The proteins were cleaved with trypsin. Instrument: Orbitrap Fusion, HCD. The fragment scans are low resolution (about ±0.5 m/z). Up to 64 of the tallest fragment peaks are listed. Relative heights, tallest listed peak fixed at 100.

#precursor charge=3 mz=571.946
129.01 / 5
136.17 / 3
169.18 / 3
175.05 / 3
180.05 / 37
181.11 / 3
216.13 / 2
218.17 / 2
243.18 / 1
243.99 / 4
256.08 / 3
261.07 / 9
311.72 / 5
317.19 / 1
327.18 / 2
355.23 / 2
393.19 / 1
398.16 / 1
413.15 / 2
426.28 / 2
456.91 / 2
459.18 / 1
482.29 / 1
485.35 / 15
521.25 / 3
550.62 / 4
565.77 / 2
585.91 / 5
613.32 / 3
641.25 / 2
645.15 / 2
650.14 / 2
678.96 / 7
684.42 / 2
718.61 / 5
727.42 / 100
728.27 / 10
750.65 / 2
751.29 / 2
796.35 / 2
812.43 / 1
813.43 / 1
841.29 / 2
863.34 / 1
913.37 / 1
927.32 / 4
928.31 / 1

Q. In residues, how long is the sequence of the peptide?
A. 15 residues.

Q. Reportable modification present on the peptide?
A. Yes, report oxidation on M2.

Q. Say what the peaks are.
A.
175.05: y1
613.32: y5
456.91: y8^2+
521.25: y9^2+
585.91: y10^2+
678.96: y12^2+
727.42: y13^2+
485.35: y13^3+
261.07: b2
180.05: b3^2+
641.25: y11-18^2+

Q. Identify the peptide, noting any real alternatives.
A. LM(ox)PGEEEVAENPRAR
Match confidence: secure, 99%
Runners-up: -

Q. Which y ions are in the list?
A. y1, y5, y8, y9, y10, y12 and y13.

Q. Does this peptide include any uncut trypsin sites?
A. The missed-cleavage count is 1, with no cut after R13.